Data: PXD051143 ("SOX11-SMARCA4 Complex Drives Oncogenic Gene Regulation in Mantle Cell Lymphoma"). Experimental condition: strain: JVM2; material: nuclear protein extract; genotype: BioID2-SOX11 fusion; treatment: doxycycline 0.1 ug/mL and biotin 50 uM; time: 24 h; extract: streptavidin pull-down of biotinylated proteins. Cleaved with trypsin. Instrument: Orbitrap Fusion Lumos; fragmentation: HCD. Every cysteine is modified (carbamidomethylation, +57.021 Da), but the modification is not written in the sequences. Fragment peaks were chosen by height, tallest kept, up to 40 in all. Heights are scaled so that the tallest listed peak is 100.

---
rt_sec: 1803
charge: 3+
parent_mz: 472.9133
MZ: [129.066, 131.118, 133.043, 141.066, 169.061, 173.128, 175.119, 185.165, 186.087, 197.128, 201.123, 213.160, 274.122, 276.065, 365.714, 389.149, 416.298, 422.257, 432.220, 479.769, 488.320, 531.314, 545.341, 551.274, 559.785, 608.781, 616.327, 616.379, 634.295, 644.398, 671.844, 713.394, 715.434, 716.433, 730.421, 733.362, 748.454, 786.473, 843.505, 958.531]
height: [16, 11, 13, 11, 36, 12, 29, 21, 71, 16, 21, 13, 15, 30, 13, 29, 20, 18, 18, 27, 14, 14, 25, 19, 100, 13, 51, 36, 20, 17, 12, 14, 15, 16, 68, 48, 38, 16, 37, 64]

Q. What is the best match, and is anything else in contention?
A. GQLCDLNAELKR
Posterior probability: 99%
Competing matches: none found

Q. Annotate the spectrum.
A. 133.043 is Imm-C(cam), 169.061 is b2-NH3, 175.119 is y1, 186.087 is b2, 274.122 is int. LC, 276.065 is int. CD, 365.714 is y6 2+, 389.149 is int. LCD, 416.298 is y3, 422.257 is y7 2+, 479.769 is y8 2+, 545.341 is y4, 551.274 is y9-NH3 2+, 559.785 is y9 2+, 616.327 is y10 2+, 616.379 is y5, 671.844 is y11-NH3 2+, 713.394 is y6-NH3, 730.421 is y6, 843.505 is y7, 958.531 is y8
Likely also present: ASAALAALEK/2 at m/z 472.77, with 531.314 is y5, 644.398 is y6, 715.434 is y7, 786.473 is y8